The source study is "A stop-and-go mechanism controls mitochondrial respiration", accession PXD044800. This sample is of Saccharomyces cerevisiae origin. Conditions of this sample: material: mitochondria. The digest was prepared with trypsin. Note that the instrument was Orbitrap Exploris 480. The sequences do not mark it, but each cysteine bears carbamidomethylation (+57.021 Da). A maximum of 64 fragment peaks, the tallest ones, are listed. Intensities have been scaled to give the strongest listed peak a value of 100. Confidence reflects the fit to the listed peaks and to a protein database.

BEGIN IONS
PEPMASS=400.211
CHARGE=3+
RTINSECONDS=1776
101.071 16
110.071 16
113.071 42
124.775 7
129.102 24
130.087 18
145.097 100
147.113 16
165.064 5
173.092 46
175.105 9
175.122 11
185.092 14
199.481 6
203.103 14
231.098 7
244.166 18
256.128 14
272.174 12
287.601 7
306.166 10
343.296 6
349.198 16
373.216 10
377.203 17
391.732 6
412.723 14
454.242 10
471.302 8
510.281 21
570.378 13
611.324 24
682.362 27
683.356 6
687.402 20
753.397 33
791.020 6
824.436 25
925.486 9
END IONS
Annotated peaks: 175.122 y1+ +R, 272.174 y2+ +P, 373.216 y3+ +T, 510.281 y4+ +H, 611.324 y5+ +T, 306.166 y5++, 682.362 y6+ +A, 753.397 y7+ +A, 377.203 y7++, 824.436 y8+ +A, 412.723 y8++, 925.486 y9+ +T, 173.092 b2+ +TA, 454.242 y9-H2O++, 256.128 b3-H2O+, 145.097 a2+, 185.092 int. TT-H2O, 203.103 int. TT, 110.071 Imm-H
Peptide matches: {"TATTAAATHTPR": "99%"}
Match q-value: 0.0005
Protein's organism: Saccharomyces cerevisiae
Termini: one end was not made by the enzyme
Order not shown by the fragments: T1-A2